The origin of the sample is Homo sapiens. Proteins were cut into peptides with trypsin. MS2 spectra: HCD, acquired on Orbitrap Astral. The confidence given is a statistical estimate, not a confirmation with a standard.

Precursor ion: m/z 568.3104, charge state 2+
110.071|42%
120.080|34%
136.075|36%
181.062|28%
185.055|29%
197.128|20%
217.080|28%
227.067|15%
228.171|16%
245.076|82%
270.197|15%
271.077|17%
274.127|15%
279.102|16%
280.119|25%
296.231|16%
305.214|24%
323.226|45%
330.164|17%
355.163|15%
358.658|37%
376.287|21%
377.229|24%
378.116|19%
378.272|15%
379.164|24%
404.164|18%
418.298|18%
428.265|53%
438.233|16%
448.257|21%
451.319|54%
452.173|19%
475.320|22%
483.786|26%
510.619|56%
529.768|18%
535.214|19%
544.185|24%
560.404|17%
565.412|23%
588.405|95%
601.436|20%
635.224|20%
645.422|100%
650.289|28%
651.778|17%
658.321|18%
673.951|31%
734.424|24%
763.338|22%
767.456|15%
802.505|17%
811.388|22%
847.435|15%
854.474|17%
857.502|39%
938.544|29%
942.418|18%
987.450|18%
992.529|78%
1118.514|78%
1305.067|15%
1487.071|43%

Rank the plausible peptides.
[TMTpro]-LGLGIDED
Reliability: probable, 95%

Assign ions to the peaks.
b4 at 645.42, b3 at 588.41, y2-H2O at 245.08, intact tag at 305.21, b2 at 475.32, y3 at 378.12, b1 at 418.30, a3 at 560.40

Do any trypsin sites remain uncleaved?
The peptide contains none.

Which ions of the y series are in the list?
y3.

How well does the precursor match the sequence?
The theoretical value, m/z 568.3119, yields a relative error of -2.7 ppm.